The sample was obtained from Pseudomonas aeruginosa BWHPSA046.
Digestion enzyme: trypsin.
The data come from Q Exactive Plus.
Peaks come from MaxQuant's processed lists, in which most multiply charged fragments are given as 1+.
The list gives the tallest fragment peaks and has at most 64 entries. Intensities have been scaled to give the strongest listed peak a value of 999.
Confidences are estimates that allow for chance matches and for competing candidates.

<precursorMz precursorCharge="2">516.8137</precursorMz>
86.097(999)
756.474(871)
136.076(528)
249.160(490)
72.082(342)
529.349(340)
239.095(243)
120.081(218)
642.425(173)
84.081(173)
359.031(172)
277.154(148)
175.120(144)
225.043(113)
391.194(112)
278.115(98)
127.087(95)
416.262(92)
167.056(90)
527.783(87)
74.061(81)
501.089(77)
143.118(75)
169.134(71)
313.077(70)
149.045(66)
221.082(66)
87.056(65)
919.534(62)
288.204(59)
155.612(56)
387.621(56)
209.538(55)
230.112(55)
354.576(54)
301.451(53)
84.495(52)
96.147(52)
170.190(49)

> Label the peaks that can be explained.
175.120 -> y1 +R, 288.204 -> y2 +L, 416.262 -> y3 +Q, 529.349 -> y4 +L, 642.425 -> y5 +I, 756.474 -> y6 +N, 919.534 -> y7 +Y, 277.154 -> b2 +LY, 391.194 -> b3 +N, 249.160 -> a2, 278.115 -> int(YN), 86.097 -> immonium L/I, 87.056 -> immonium N, 136.076 -> immonium Y

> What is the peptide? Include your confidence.
LYNILQLR
Confidence: 99%
Next best: none close